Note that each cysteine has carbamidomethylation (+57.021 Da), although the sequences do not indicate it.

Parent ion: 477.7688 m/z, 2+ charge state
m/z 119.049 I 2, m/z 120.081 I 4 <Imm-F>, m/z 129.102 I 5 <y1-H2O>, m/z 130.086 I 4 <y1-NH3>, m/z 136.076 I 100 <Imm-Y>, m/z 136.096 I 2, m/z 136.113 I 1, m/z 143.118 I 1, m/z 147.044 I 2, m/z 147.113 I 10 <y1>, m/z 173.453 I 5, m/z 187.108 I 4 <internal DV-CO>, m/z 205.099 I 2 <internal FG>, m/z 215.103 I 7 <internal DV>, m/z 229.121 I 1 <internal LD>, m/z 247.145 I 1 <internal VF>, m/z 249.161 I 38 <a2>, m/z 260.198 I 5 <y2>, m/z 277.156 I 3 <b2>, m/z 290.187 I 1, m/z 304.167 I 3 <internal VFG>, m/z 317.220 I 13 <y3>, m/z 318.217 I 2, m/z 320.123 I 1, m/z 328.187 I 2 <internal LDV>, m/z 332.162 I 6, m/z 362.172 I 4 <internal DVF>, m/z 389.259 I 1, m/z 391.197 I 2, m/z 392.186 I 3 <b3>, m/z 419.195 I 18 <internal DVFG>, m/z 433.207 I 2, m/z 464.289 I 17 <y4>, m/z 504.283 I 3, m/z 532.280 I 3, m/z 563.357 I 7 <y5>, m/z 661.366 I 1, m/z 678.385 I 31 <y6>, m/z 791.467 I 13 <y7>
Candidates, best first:
* YLDVFGIK [99%]
Modifications: none
Formula: C47H71N9O12
Theoretical neutral mass: 953.5222 Da
Error: +0.9 ppm
Bond coverage: 7 of 7
From protein: Histidine--tRNA ligase (hisS, D5RAA1)
Taxon: Fusobacterium nucleatum
Stretches of unproven order: none

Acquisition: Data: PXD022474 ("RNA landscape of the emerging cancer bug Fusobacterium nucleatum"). This one is from Fusobacterium nucleatum subsp. nucleatum ATCC 23726. Recorded for this sample: strain: ATCC 23726. enzyme=trypsin. Acquisition: HCD on Orbitrap Fusion.